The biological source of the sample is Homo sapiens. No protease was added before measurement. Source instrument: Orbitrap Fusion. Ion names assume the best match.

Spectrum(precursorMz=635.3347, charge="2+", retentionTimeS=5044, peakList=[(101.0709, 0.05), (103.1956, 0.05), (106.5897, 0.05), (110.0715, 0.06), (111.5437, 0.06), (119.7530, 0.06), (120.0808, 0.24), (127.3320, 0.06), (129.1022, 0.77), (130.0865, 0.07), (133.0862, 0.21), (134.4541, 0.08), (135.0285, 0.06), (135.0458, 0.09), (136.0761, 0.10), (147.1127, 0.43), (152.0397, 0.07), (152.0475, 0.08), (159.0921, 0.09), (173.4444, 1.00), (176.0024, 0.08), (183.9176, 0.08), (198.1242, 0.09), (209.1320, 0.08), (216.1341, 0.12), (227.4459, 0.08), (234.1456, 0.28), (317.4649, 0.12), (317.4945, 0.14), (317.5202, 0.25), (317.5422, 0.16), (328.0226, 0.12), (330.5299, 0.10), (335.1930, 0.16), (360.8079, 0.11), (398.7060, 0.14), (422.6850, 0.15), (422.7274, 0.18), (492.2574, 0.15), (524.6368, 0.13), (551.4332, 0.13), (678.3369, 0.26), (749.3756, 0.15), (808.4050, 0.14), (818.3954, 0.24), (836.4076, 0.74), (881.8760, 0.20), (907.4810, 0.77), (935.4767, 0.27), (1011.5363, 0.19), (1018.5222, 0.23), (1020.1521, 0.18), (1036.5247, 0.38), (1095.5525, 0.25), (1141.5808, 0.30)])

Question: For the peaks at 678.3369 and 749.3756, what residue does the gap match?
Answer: The separation is 71.0387, consistent with alanine (A) at residue mass 71.0371.

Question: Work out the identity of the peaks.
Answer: y1 (147.1127); y2 (234.1456); y3 (335.1930); b4 (492.2574); b5 (678.3369); b6 (749.3756); b7 (836.4076); b8 (935.4767); b9 (1036.5247); y1-H2O (129.1022); y1-NH3 (130.0865); y2-H2O (216.1341); y10-H2O (1095.5525); b7-H2O (818.3954); b9-H2O (1018.5222); a8 (907.4810); Imm-F (120.0808); Imm-W (159.0921)

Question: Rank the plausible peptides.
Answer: RTFSWASVTSK
Match confidence: 0.99

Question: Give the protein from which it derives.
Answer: Ras GTPase-activating protein-binding protein 1 (G3BP1, Q13283), residues 247 to 257.

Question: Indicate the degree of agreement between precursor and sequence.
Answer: We calculate m/z 635.3329, so the error is +2.8 ppm.

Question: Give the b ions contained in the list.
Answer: b4, b5, b6, b7, b8 and b9.

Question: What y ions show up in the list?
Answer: y1, y2 and y3.